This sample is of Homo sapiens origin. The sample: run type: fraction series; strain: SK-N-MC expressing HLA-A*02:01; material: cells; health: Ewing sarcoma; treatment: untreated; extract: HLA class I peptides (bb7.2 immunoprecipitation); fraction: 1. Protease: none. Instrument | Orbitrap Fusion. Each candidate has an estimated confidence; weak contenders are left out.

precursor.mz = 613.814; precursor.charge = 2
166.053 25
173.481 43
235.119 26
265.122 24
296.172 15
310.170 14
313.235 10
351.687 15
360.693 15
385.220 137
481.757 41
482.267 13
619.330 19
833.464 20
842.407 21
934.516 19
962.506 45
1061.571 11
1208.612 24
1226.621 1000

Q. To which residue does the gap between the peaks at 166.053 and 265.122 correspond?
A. Subtraction gives 99.069, which matches the residue mass of valine (V) (99.068).

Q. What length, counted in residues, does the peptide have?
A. Residues: 10.

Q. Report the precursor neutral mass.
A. It is 1225.613 Da, since (m/z − 1.00728) × 2 gives that value.

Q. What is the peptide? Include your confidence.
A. RLDPHTLEVM[Oxidation] (prob. 99%)

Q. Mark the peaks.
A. y1 166.053, y2 265.122, b5 2+ 310.170, b6-H2O 2+ 351.687, b6 2+ 360.693, b3 385.220, b8 2+ 481.757, b4 482.267, b5 619.330, b7 833.464, y7 842.407, a8 934.516, b8 962.506, b9 1061.571, precursor 1226.621